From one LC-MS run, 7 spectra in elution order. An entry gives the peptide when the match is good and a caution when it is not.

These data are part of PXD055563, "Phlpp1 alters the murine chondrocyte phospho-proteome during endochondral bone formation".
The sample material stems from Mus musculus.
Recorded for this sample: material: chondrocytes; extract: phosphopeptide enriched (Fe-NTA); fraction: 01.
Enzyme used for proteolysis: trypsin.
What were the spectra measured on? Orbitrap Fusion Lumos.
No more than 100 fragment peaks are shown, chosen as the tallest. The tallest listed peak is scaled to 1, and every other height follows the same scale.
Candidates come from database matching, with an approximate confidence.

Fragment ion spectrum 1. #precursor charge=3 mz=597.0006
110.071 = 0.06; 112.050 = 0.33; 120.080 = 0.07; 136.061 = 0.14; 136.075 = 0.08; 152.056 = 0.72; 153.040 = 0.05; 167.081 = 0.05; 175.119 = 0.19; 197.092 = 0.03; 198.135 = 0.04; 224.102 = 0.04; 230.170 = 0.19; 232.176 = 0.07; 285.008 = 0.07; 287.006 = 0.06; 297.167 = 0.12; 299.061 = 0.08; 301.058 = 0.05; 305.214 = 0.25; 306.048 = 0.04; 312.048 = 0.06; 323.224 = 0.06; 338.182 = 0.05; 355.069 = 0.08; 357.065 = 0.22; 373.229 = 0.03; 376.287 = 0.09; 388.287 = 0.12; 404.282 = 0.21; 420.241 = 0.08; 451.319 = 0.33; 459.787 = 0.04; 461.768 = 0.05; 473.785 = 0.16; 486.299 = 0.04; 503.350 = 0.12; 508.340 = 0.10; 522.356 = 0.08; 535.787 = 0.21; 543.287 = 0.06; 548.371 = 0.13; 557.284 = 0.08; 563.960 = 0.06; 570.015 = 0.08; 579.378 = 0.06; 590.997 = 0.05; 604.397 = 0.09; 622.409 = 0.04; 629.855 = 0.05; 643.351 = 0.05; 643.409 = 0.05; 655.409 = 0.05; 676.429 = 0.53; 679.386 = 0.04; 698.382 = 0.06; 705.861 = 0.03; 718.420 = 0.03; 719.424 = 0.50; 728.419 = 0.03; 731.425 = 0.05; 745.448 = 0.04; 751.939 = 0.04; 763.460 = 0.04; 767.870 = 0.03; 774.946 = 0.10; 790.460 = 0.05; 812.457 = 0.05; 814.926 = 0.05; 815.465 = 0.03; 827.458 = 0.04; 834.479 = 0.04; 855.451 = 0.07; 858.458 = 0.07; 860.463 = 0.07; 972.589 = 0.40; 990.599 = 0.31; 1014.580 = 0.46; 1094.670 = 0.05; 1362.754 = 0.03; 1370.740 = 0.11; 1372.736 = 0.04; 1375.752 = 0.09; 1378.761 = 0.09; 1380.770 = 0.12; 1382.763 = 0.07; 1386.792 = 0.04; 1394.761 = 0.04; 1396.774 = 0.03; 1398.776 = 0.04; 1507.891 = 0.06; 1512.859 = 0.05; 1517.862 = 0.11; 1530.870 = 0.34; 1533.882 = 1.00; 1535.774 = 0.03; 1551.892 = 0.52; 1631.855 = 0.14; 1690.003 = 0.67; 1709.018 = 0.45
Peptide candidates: {"(+304.21)-VVT(+79.97)N(+0.98)ARSPGAK(+304.21)": 0.80}
Fragment assignments:
305.214	tag ion
373.229	y5-H2O 2+
376.287	a1
404.282	b1
451.319	y1
503.350	b2
522.356	y2
557.284	b7 2+
579.378	y3
590.997	parent-H2O 3+
676.429	y4
745.448	y5-H2O
763.460	y5
972.589	y7-H2O
990.599	y7

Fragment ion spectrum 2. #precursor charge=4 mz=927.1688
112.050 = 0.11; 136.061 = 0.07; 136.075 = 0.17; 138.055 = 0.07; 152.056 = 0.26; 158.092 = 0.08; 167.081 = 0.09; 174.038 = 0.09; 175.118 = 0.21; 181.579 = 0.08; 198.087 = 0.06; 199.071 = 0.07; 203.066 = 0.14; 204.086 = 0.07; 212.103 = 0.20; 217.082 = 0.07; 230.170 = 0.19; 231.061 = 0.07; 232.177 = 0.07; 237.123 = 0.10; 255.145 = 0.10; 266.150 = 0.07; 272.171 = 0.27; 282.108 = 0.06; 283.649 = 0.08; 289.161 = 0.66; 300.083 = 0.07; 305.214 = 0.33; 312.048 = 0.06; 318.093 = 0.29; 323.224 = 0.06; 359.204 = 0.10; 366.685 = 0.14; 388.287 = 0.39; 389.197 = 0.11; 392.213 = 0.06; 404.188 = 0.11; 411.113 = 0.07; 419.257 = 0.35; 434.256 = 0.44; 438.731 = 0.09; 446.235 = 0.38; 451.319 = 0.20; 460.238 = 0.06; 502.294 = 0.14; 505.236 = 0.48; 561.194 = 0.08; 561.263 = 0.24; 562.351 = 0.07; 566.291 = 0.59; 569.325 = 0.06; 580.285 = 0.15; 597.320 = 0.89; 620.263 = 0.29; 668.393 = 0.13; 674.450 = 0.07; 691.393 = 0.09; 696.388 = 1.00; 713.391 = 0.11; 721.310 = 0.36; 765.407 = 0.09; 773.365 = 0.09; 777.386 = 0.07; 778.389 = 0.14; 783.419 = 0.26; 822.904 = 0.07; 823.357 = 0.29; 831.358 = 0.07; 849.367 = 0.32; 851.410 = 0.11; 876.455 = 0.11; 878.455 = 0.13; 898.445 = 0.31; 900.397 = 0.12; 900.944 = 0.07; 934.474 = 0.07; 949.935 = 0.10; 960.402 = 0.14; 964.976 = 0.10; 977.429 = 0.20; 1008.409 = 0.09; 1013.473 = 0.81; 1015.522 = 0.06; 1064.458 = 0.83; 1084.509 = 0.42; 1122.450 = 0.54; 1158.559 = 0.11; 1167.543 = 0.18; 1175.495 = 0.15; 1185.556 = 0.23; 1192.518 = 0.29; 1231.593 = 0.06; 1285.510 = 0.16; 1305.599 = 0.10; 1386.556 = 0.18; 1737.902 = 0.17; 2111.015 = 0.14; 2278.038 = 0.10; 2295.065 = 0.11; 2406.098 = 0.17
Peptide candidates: {"(+304.21)-EYVSN(+0.98)DAT(+79.97)QSDDEEK(+304.21)LQSQQTDTDGGR": 0.90}
Protein's organism: Mus musculus
Fragment assignments:
136.075	imm. Y
158.092	y1-NH3
175.118	y1
199.071	int. TD-H2O
203.066	int. SN(+0.98)
217.082	int. TD
231.061	int. N(+0.98)D
289.161	y3
300.083	int. SN(+0.98)D-H2O
305.214	tag ion
318.093	int. SN(+0.98)D
404.188	y4
434.256	b1
505.236	y5
562.351	int. EK(+304.21)
569.325	a2
597.320	b2
620.263	y6
668.393	a3
674.450	int. K(+304.21)LQ
691.393	int. EEK(+304.21)
696.388	b3
721.310	y7
765.407	b4-H2O
783.419	b4
831.358	y8-H2O
849.367	y8
898.445	b5
960.402	y9-NH3
977.429	y9
1013.473	b6
1064.458	y10
1084.509	b7
1167.543	b8-H3PO4
1175.495	y11-NH3
1192.518	y11
1305.599	y12
1737.902	y13
2111.015	y16
2295.065	y18-H2O

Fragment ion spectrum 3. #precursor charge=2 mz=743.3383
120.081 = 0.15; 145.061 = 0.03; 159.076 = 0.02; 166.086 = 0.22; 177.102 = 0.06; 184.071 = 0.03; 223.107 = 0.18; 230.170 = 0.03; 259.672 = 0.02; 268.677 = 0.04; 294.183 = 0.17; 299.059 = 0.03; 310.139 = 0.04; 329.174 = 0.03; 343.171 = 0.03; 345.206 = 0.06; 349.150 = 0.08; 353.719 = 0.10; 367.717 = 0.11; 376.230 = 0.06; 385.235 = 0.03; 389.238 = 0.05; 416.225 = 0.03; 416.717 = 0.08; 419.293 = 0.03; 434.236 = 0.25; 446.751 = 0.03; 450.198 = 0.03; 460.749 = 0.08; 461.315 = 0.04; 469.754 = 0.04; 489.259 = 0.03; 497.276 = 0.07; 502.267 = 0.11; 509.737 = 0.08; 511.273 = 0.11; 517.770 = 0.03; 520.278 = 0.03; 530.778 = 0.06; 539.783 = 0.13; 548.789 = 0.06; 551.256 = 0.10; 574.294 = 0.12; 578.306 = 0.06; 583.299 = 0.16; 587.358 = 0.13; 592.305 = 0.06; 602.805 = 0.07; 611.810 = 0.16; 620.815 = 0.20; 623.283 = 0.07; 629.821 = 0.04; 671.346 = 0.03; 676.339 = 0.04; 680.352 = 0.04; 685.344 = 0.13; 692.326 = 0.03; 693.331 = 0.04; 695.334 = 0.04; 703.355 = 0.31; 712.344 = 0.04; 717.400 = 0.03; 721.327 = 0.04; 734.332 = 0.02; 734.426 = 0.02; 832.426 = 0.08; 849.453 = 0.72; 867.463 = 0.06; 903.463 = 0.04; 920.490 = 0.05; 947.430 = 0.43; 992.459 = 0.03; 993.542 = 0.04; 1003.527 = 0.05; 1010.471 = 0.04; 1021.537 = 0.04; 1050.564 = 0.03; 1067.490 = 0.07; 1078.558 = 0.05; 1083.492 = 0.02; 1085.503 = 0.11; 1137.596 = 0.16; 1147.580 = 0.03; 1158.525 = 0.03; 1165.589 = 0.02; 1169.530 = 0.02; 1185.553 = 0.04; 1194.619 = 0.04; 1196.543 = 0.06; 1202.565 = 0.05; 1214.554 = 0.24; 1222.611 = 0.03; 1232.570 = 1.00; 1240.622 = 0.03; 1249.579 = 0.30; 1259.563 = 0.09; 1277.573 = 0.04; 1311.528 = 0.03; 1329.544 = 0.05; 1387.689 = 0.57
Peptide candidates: {"(+304.21)-RGS(+79.97)FDATGSGF": 0.99}
Protein's organism: Mus musculus
Fragment assignments:
120.081	imm. F
166.086	y1
223.107	y2
310.139	y3
349.150	y4-H2O
450.198	y5-H2O
460.749	b6-H3PO4 2+
461.315	b1
509.737	b6 2+
511.273	b7-H3PO4 2+
539.783	b8-H3PO4 2+
551.256	b7-H2O 2+
583.299	b9-H3PO4 2+
587.358	b3-H3PO4
611.810	b10-H3PO4 2+
623.283	b9-H2O 2+
734.332	parent-H2O 2+
734.426	b4-H3PO4
849.453	b5-H3PO4
920.490	b6-H3PO4
947.430	b5
1021.537	b7-H3PO4
1078.558	b8-H3PO4
1158.525	b8-H2O
1165.589	b9-H3PO4
1222.611	b10-H3PO4

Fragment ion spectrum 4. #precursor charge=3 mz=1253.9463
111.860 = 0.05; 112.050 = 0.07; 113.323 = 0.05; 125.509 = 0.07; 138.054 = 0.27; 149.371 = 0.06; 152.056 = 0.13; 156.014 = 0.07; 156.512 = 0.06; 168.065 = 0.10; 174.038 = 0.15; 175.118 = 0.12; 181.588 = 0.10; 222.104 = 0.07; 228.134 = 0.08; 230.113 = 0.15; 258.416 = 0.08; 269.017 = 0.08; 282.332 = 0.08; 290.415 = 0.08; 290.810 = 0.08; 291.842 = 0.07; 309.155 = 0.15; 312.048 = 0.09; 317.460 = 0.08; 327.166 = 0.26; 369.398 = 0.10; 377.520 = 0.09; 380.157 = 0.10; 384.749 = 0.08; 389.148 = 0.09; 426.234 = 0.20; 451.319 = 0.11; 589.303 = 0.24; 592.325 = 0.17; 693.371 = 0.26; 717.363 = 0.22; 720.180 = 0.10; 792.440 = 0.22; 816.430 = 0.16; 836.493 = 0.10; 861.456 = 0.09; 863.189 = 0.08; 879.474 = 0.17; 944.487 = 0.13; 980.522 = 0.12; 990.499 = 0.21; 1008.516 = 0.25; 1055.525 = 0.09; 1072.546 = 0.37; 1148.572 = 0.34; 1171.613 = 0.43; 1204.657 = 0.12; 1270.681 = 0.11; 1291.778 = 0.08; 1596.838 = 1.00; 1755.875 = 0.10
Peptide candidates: {"(+304.21)-ASETVSEAS(+79.97)PSSTASQTGVPTQVVQQVQGTQQR picked at isotope +2": 0.80}
Fragment assignments:
175.118	y1
228.134	int. QV
230.113	int. QT
309.155	int. PTQ-H2O
327.166	int. PTQ
426.234	int. VPTQ
589.303	y5
592.325	b3
693.371	b4
717.363	y6
792.440	b5
816.430	y7
861.456	b6-H2O
879.474	b6
944.487	y8
980.522	a7
990.499	b7-H2O
1008.516	b7
1055.525	y9-NH3
1072.546	y9
1148.572	b9-H3PO4
1171.613	y10
1270.681	y11
1596.838	y14

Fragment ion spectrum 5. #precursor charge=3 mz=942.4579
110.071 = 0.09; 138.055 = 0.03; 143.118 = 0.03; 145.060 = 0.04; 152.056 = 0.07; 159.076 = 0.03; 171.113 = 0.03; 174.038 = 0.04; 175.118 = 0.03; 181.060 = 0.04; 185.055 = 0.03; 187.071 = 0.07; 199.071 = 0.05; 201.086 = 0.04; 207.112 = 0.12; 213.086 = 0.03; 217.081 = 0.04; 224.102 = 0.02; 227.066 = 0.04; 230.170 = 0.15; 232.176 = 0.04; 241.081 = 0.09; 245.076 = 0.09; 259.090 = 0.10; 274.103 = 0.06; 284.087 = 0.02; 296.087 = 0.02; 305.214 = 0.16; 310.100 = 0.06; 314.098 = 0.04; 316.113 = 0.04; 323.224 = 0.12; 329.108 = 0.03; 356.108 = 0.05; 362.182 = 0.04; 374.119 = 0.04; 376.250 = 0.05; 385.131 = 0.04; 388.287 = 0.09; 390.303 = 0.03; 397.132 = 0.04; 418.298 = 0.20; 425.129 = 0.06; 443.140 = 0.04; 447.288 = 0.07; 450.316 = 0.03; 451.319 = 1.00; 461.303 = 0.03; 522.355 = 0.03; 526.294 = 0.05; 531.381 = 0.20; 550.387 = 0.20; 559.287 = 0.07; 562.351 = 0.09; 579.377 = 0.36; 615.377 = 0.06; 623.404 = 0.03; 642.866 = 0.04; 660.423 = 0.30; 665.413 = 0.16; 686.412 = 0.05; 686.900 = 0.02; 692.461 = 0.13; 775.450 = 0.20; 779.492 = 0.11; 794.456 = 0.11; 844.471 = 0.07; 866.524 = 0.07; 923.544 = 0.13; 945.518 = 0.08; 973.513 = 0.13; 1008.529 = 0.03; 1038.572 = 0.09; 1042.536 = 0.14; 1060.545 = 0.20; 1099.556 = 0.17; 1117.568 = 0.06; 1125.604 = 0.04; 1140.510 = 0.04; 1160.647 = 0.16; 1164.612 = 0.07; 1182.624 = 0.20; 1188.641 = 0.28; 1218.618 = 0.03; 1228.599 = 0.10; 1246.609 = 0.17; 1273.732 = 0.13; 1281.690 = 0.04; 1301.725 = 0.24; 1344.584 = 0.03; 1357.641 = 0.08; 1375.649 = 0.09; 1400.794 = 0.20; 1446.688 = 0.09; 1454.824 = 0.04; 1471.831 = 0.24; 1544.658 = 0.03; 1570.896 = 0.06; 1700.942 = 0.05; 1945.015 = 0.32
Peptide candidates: {"(+304.21)-LLEDSES(+79.97)GEEAVGSN(+0.98)GSSLQK(+304.21)": 0.90}
Fragment assignments:
143.118	int. AV-CO
145.060	int. GS
159.076	int. GE-CO
171.113	int. AV
187.071	int. GE
199.071	int. SE-H2O
201.086	int. EA
217.081	int. SE
227.066	int. ED-H2O
241.081	int. EE-H2O
245.076	int. ED
259.090	int. EE
305.214	tag ion
316.113	int. GEE
390.303	a1
418.298	b1
451.319	y1
531.381	b2
562.351	y2-NH3
579.377	y2
660.423	b3
692.461	y3
775.450	b4
779.492	y4
844.471	b5-H2O
866.524	y5
923.544	y6
973.513	b6-H2O
1038.572	y7
1060.545	b7-H3PO4
1117.568	b8-H3PO4
1125.604	y8
1140.510	b7-H2O
1164.612	y9-H2O
1182.624	y9
1246.609	b9-H3PO4
1281.690	y10
1344.584	b9
1375.649	b10-H3PO4
1446.688	b11-H3PO4
1544.658	b11

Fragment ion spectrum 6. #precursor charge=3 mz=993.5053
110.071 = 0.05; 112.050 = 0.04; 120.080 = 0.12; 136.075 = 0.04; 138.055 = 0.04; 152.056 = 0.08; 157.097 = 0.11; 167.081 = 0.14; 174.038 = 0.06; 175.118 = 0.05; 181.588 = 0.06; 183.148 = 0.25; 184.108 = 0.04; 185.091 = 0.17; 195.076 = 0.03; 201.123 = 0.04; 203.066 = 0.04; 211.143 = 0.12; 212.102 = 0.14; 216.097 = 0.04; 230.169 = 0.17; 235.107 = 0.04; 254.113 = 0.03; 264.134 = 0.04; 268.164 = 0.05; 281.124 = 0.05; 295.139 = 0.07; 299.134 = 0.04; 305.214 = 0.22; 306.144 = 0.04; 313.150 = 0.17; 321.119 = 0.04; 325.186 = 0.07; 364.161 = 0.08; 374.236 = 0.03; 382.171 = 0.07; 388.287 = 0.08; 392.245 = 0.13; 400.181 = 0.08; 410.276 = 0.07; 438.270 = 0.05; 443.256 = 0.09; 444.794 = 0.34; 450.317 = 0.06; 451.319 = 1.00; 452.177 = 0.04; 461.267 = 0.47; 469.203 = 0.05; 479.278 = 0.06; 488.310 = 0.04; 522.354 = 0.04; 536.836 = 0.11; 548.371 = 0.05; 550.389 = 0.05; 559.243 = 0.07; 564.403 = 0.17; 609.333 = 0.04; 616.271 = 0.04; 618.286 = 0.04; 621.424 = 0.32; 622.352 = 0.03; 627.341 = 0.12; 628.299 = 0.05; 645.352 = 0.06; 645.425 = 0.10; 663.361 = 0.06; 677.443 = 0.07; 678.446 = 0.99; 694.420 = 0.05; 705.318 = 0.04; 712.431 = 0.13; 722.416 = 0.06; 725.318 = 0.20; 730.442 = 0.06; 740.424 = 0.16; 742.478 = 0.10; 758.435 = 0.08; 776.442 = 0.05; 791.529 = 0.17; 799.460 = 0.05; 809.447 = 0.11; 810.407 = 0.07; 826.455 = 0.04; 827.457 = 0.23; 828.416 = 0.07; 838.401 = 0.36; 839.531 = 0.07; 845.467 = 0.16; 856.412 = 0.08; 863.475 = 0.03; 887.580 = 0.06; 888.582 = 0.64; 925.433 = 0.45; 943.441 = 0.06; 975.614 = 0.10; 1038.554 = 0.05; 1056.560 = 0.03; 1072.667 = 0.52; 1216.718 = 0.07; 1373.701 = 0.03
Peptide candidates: {"(+304.21)-SS(+79.97)PSISPNTSFASDGSPSPLGGIK(+304.21)": 0.95}
Protein's organism: Mus musculus
Fragment assignments:
120.080	imm. F
157.097	int. PS-CO
167.081	int. PS-H2O
183.148	int. PL-CO
184.108	int. PN-CO
185.091	int. PS
201.123	int. SI
203.066	int. SD
211.143	int. PL
212.102	int. PN
216.097	int. NT
235.107	int. SF
268.164	int. PLG
281.124	int. SPN-H2O
295.139	int. PNT-H2O
299.134	int. SPN
305.214	tag ion
306.144	int. SFA
313.150	int. PNT
325.186	int. PLGG
392.245	b1
400.181	int. SPNT
438.270	int. PLGGI
444.794	y6 2+
451.319	y1
461.267	b2-H3PO4
488.310	y7 2+
536.836	y8 2+
559.243	b2
564.403	y2
618.286	int. PNTSFA
621.424	y3
628.299	a3
645.352	b4-H3PO4
678.446	y4
725.318	b4-H2O
758.435	b5-H3PO4
791.529	y5
828.416	a5
838.401	b5-H2O
845.467	b6-H3PO4
856.412	b5
888.582	y6
925.433	b6-H2O
943.441	b6
975.614	y7
1056.560	b8-H3PO4
1072.667	y8
1216.718	y10

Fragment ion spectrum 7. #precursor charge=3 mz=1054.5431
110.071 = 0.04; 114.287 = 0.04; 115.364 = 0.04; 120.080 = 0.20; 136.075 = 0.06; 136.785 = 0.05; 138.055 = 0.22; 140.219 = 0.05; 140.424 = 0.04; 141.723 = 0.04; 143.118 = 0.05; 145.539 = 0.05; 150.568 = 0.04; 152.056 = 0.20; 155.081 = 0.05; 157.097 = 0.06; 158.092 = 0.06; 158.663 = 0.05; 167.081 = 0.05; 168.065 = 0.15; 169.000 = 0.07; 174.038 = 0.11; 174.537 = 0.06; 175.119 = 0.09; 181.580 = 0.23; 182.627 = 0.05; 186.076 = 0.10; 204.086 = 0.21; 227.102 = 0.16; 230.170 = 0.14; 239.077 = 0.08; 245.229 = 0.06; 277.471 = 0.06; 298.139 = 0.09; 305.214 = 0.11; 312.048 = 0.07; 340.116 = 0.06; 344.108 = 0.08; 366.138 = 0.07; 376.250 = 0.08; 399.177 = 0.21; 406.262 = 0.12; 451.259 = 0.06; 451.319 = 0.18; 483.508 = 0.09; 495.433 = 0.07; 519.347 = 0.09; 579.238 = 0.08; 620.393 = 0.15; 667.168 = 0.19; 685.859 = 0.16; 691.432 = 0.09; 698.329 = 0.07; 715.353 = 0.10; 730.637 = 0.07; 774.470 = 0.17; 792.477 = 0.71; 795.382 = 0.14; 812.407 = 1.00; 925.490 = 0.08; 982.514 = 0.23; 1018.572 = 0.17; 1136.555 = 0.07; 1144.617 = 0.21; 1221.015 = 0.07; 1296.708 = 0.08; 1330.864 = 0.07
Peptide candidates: {"(+304.21)-TITATPEGS(+79.97)PEAVDLSLIGLPPPMSQR": 0.90}
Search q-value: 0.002
Protein's organism: Mus musculus
Fragment assignments:
158.092	y1-NH3
175.119	y1
227.102	int. PE
298.139	int. PEA
305.214	tag ion
406.262	b1
519.347	b2
620.393	b3
691.432	b4
698.329	y6-NH3
715.353	y6
774.470	b5-H2O
792.477	b5
795.382	y7-NH3
812.407	y7
925.490	y8
982.514	y9
1018.572	b7
1144.617	b9-H3PO4